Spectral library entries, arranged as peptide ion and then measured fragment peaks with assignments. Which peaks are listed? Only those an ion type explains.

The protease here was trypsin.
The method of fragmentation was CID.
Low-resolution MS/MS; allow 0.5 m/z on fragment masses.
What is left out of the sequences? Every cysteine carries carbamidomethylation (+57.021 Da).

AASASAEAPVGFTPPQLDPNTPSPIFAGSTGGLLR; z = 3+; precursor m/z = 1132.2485
<570.15, 8> (b7-H2O) | <588.17, 6> (b7)
<616.26, 6> (y6) | <641.17, 15> (b8-H2O)
<642.19, 5> (b8-H2O+i) | <659.20, 19> (b8)
<660.21, 5> (b8+i) | <687.03, 20> (y14²⁺)
<737.48, 5> (y15²⁺) | <760.29, 18> (y8)
<761.32, 8> (y8+i) | <831.32, 8> (y9)
<832.34, 5> (y9+i) | <837.25, 4> (b10-H2O)
<843.03, 63> (y17²⁺) | <855.28, 15> (b10)
<856.32, 10> (b10+i) | <900.62, 37> (y18²⁺)
<978.39, 17> (y10) | <979.44, 9> (y10+i)
<1012.29, 16> (b21²⁺ or y20-H2O²⁺) | <1041.39, 11> (b12-H2O)
<1042.39, 8> (b12-H2O+i) | <1059.36, 34> (b12)
<1060.38, 28> (b12+i) | <1118.30, 64> (y22²⁺)
<1142.38, 19> (b13-H2O) | <1143.42, 12> (b13-H2O+i)
<1159.78, 8> (y23-H2O²⁺) | <1160.46, 53> (b13)
<1161.46, 43> (b13+i) | <1168.70, 100> (y23²⁺)
<1188.55, 8> (y12) | <1189.59, 7> (y12+i)
<1242.12, 5> (y24²⁺) | <1270.75, 44> (y25²⁺)
<1359.85, 21> (y27-H2O²⁺) | <1368.84, 78> (y27²⁺)
<1372.58, 19> (y14) | <1373.61, 16> (y14+i)
<1404.36, 15> (y28²⁺) | <1468.78, 5> (y29²⁺)
<1595.61, 6> (b17) | <1596.65, 6> (b17+i)
<1710.61, 16> (b18) | <1711.61, 18> (b18+i)
Assignment confidence: 99%

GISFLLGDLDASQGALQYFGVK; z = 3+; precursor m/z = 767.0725
<303.16, 12> (y3) | <450.19, 23> (y4)
<599.51, 10> (y11²⁺) | <613.24, 44> (y5)
<631.29, 53> (b6) | <632.27, 15> (b6+i)
<687.85, 38> (b14²⁺) | <741.31, 60> (y6)
<749.06, 65> (y14²⁺) | <806.39, 21> (y15²⁺)
<834.93, 100> (y16²⁺) | <854.27, 32> (y7)
<891.65, 48> (y17²⁺) | <916.43, 12> (b9)
<925.32, 32> (y8 or b18²⁺) | <948.13, 14> (y18²⁺)
<982.45, 27> (y9) | <998.98, 19> (b19²⁺)
<1077.09, 44> (b21²⁺)
Assignment confidence: 99%

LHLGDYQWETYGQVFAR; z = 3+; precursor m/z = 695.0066
<246.09, 15> (y2) | <393.17, 36> (y3)
<421.09, 11> (b4) | <471.35, 14> (y8²⁺)
<492.12, 24> (y4) | <571.84, 36> (b9²⁺)
<620.25, 21> (y5) | <621.24, 11> (y5+i)
<622.22, 30> (b10²⁺) | <677.26, 100> (y6)
<681.26, 10> (b6-H2O) | <732.51, 37> (b12²⁺)
<796.46, 44> (b13²⁺) | <827.32, 12> (b7)
<840.31, 30> (y7) | <841.31, 18> (y7+i)
<846.13, 52> (b14²⁺) | <919.42, 39> (b15²⁺)
<941.33, 25> (y8) | <942.41, 13> (y8+i)
<955.30, 44> (b16²⁺)
Assignment confidence: 99%

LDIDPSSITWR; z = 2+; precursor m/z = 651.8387
<229.10, 17> (b2) | <342.14, 6> (b3)
<344.01, 6> (y2-NH3) | <361.14, 9> (y2)
<423.97, 33> (y7²⁺) | <457.09, 52> (b4)
<458.04, 18> (b4+i) | <462.12, 24> (y3)
<463.18, 9> (y3+i) | <537.88, 16> (y9²⁺)
<554.20, 6> (b5) | <575.27, 15> (y4)
<576.37, 6> (y4+i) | <642.58, 13> (parent-H2O²⁺)
<645.27, 11> (y5-NH3) | <728.24, 9> (b7)
<841.26, 15> (b8) | <846.32, 100> (y7)
<847.30, 67> (y7+i) | <961.32, 25> (y8)
<1074.35, 13> (y9) | <1075.46, 9> (y9+i)
Assignment confidence: 99%

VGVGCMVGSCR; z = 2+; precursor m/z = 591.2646
<256.07, 6> (b3) | <285.10, 5> (a4)
<422.18, 13> (y3) | <463.56, 12> (y8²⁺)
<479.16, 100> (y4) | <480.06, 23> (y4+i)
<513.37, 40> (y9²⁺) | <578.22, 44> (y5)
<579.25, 10> (y5+i) | <582.29, 57> (parent-H2O²⁺)
<604.15, 15> (b6) | <685.30, 13> (b7-H2O)
<703.19, 20> (b7) | <704.27, 10> (b7+i)
<709.29, 23> (y6) | <710.14, 8> (y6+i)
<742.24, 4> (b8-H2O) | <869.27, 13> (y7)
<870.17, 8> (y7+i) | <926.27, 38> (y8)
<927.24, 15> (y8+i)
Assignment confidence: 99%